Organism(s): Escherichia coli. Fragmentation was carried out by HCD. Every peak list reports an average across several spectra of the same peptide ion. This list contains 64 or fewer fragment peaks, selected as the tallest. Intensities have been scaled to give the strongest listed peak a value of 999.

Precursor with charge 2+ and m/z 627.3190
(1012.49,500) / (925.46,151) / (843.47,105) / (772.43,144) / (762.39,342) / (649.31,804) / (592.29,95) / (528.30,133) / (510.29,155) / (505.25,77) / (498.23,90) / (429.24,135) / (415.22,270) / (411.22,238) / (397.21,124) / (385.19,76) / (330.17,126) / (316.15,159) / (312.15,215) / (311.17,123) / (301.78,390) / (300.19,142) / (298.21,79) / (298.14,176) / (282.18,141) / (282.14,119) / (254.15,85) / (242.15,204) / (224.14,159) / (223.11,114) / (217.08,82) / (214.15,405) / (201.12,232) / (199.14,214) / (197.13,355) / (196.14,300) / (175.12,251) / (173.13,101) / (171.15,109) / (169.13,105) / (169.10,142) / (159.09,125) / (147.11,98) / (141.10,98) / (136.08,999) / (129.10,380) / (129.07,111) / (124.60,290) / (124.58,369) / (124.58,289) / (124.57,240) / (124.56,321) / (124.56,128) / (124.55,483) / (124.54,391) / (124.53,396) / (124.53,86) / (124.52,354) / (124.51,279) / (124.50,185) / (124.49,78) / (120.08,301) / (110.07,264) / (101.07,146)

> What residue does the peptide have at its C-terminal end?
That is arginine (R).

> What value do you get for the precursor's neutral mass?
With 1.00728 as the proton mass, (m/z − 1.00728) × 2 = 1252.623 Da.

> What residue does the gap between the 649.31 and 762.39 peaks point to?
The gap amounts to 113.08; the matching residue is leucine or isoleucine (L/I) at residue mass 113.08.

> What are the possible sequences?
QLSYLGSGC(cam)IR
Chance of being right: 0.99

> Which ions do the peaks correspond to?
175.12 [y1] | 505.25 [y4] | 592.29 [y5] | 649.31 [y6] | 762.39 [y7] | 925.46 [y8] | 1012.49 [y9] | 242.15 [b2] | 316.15 [y6-H2O 2+] | 498.23 [y9-NH3 2+] | 224.14 [b2-H2O] | 311.17 [b3-H2O] | 312.15 [b3-NH3] | 101.07 [a1] | 214.15 [a2] | 136.08 [Imm-Y]

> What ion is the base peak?
The identity of the m/z 136.08 peak is Imm-Y: the immonium ion of tyrosine.

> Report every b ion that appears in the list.
b2.

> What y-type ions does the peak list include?
y1, y4, y5, y6, y7, y8 and y9.